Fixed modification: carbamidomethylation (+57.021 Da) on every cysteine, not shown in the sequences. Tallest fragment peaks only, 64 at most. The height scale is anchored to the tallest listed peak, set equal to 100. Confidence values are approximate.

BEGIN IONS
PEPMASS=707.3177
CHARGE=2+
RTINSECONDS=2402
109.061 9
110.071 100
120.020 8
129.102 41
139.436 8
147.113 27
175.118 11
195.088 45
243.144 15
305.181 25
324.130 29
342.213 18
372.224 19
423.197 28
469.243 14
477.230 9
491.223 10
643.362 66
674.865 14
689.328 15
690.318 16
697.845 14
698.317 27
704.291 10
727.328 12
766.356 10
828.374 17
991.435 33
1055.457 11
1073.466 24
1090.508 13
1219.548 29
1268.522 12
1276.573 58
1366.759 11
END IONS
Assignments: 110.071 = immonium H; 1276.573 = y12; 195.088 = b2; 129.102 = y1-H2O; 991.435 = y9; 324.130 = b3; 1219.548 = y11; 423.197 = b4; 147.113 = y1; 698.317 = parent-H2O^2; 305.181 = y3; 1073.466 = y10-NH3; 828.374 = y8; 1090.508 = y10; 727.328 = y7; 477.230 = y5
Peptide: HGEVYTSYGDGTK (prob. 99%)
Modifications: none; Formula: C61H88N16O23; Monoisotopic mass: 1412.6208 Da; Precursor error: +0.0 ppm; Share of listed intensity explained: 64%; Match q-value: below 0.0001; Measured neutral mass: 1412.621 Da; Stretches of unproven order: S7-Y8, G9-D10, G11-T12

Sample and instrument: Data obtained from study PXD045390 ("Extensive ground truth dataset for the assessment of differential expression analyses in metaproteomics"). The proteins were cleaved with trypsin. Tandem mass spectra were obtained on Orbitrap Exploris 480 by means of HCD fragmentation.